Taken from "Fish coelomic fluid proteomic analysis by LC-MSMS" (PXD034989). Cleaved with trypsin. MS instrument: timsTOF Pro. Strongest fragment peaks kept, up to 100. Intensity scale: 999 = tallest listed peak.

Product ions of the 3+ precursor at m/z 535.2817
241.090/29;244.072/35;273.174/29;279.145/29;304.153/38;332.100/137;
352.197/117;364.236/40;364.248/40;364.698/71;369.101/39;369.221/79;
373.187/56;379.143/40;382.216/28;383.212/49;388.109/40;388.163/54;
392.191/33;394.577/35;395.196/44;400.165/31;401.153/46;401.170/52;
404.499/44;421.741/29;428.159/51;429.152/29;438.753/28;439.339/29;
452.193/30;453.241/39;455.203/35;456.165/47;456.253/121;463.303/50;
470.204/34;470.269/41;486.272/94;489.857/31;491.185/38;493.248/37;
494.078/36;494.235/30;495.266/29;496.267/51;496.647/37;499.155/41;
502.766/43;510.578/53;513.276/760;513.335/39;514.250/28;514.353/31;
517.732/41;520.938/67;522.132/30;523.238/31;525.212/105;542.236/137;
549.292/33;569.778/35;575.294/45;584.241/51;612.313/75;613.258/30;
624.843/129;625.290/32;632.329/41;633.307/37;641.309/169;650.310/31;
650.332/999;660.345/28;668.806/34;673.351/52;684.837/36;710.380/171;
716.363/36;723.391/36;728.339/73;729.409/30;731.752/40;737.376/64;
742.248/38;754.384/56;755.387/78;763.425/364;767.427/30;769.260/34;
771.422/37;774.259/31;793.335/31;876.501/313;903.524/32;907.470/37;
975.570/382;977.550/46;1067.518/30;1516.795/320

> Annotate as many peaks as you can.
{"369.221": "y3", "456.253": "y4", "513.276": "y5", "650.332": "y6", "763.425": "y7", "382.216": "y7 2+", "876.501": "y8", "438.753": "y8 2+", "975.570": "y9", "624.843": "y11 2+", "710.380": "y13 2+", "1516.795": "y14", "728.339": "b7", "352.197": "y3-NH3", "495.266": "y5-H2O", "632.329": "y6-H2O", "633.307": "y6-NH3", "673.351": "y12-NH3 2+", "499.155": "b5-NH3", "332.100": "int. GNC[+57.0215]", "373.187": "int. C[+57.0215]IV", "388.163": "int. NC[+57.0215]I", "429.152": "int. PGNC[+57.0215]", "463.303": "int. VLLH", "486.272": "int. C[+57.0215]IVL", "542.236": "int. PGNC[+57.0215]I", "641.309": "int. PGNC[+57.0215]IV"}

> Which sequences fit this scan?
SPGNC[+57.0215]IVLLHGSPPR
ID confidence: 0.99

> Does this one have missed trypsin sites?
No.

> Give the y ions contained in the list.
y3, y4, y5, y6, y7, y8, y9, y11, y13 and y14.

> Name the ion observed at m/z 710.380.
Ion: y13 2+. m/z: 710.380. Corresponds to the last 13 residues (GNCIVLLHGSPPR), charge 2+.

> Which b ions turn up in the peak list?
b7.